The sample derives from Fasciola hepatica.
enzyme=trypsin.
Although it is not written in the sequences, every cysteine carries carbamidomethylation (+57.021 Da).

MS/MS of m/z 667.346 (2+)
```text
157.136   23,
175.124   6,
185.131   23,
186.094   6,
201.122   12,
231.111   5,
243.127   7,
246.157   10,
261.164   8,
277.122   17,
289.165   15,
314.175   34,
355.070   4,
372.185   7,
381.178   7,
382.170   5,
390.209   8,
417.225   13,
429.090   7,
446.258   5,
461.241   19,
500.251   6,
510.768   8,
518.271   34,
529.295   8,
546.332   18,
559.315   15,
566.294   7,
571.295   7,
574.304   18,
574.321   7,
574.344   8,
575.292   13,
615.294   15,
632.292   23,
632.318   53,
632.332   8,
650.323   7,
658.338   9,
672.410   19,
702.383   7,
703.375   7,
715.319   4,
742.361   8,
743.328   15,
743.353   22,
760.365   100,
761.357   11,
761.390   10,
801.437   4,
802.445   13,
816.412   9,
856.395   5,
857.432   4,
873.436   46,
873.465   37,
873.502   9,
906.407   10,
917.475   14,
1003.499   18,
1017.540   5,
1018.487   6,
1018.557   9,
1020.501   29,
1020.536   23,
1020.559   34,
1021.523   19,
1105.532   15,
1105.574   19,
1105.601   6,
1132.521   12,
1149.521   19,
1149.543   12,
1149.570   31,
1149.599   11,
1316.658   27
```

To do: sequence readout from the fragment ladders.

In neutral form, the 2+ precursor at m/z 667.346 has a mass of 1332.677 Da.

With water plus a proton (19.018) as the starting point, the y ladder from the C-terminus reads:
y2 289.165: +270.147 = a gap, perhaps N + R
y3 417.225: +128.060 = Q
y4 518.271: +101.046 = T
y5 632.318: +114.047 = N
y6 760.365: +128.047 = Q
y7 873.465: +113.100 = L/I
y8 1020.536: +147.071 = F
y9 1149.570: +129.034 = E
Gap from the last y ion to MH+: 184.11 = a gap, perhaps A + L/I

The b series goes from the N-terminus, and its starting value is a proton (1.007):
b2 185.131: +184.124 = a gap, perhaps A + L/I
b3 314.175: +129.044 = E
b4 461.241: +147.066 = F
b5 574.321: +113.080 = L/I
b6 702.383: +128.062 = Q
b7 816.412: +114.029 = N
b8 917.475: +101.063 = T
End of the b ladder to MH+ - H2O: 398.20 = residues left unassigned

Sequence with mass gaps: <gap 184.124>EFLQNTQ<gap 270.147>. L = Leu or Ile.

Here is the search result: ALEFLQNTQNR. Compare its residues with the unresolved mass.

Gap 184.124 -> AL (184.121)
Gap 270.147 -> NR (270.144)
Total: 1332.679 Da calculated, 1332.677 Da from the precursor.

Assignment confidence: high, 99%
Fragment annotation:
mz,ion
760.365,y6
632.318,y5
873.465,y7
314.175,b3
518.271,y4
1149.570,y9
1020.536,y8
157.136,a2
185.131,b2
743.353,y6-17
461.241,b4
1003.499,y8-17
546.332,a5
277.122,EF internal
615.294,y5-17
289.165,y2
917.475,b8
575.292,y9(2+)
417.225,y3
1132.521,y9-17
658.338,parent-18(2+)
816.412,b7
261.164,FL internal
510.768,y8(2+)
742.361,y6-18
372.185,y6-17(2+)
702.383,b6
574.321,b5
566.294,y9-18(2+)
500.251,y4-18